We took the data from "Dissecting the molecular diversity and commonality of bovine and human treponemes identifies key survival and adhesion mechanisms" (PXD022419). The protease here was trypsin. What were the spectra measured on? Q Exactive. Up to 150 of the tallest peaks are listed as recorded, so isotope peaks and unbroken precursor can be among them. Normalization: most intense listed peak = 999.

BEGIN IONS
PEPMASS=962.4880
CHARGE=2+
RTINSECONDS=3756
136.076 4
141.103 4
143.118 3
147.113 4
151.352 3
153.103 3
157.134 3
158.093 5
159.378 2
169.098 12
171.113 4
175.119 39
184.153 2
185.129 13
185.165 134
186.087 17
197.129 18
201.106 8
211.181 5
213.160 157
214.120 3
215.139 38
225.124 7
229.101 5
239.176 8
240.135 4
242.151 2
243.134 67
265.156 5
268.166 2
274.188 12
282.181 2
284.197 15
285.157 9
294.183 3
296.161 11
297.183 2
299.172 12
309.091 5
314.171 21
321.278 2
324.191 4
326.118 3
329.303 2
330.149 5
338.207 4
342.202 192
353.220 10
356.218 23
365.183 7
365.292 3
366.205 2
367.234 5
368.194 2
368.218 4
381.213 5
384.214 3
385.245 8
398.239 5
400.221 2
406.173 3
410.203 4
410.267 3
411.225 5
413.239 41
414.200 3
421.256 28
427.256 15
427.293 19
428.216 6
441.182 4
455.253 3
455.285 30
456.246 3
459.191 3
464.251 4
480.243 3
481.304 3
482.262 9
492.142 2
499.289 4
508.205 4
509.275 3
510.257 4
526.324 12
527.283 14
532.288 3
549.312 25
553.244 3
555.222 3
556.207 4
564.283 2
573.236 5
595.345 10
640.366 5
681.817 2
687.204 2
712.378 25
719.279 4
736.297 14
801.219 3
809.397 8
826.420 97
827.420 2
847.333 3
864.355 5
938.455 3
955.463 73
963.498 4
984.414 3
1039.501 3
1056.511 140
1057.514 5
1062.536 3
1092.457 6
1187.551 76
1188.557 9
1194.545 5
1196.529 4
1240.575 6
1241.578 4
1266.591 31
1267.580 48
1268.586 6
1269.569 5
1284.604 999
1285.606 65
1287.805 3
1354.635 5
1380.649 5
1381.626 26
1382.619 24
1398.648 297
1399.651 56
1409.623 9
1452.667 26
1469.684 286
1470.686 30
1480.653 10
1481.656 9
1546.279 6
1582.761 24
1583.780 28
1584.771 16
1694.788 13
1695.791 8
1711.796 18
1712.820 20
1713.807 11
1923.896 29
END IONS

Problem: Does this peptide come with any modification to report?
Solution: None.

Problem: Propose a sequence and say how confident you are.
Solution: VIEIANPMTENYQFVR - 99%

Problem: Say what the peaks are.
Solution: {"1284.604": "y10", "1398.648": "y11", "1469.684": "y12", "342.202": "b3", "213.160": "b2", "1056.511": "y8", "185.165": "a2", "826.420": "y6", "1187.551": "y9", "955.463": "y7", "243.134": "int IE", "1285.606": "y10 isotope", "1399.651": "y11 isotope", "1267.580": "y10-NH3", "175.119": "y1", "215.139": "int IE-CO", "1266.591": "y10-H2O", "1470.686": "y12 isotope", "455.285": "b4", "421.256": "y3", "1381.626": "y11-NH3", "1452.667": "y12-NH3", "549.312": "y4", "712.378": "y5", "1582.761": "y13", "1382.619": "y11-NH3 isotope", "356.218": "int IEI", "314.171": "int EIA", "427.293": "a4", "1711.796": "y14", "186.087": "int AN", "427.256": "int IEIA", "736.297": "int PMTENY", "1694.788": "y14-NH3", "185.129": "int IA", "274.188": "y2", "526.324": "b5", "299.172": "int IAN", "296.161": "int EIA-H2O", "1188.557": "y9 isotope", "1695.791": "y14-NH3 isotope", "809.397": "y6-NH3", "201.106": "int PM-CO", "225.124": "int IE-H2O", "1268.586": "y10-NH3 isotope", "428.216": "int EIAN", "573.236": "int PMTEN", "1057.514": "y8 isotope", "330.149": "int PMT", "229.101": "int PM", "158.093": "y1-NH3", "640.366": "b6", "136.076": "Imm-Y", "508.205": "int TENY", "324.191": "b3-H2O", "338.207": "int IEI-H2O", "459.191": "int PMTE", "406.173": "int NYQ", "553.244": "int NYQF", "157.134": "int IA-CO", "532.288": "y4-NH3", "827.420": "y6 isotope"}

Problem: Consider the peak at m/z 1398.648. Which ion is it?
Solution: m/z 1398.648 represents y11, namely the last 11 residues (NPMTENYQFVR), charge 1+.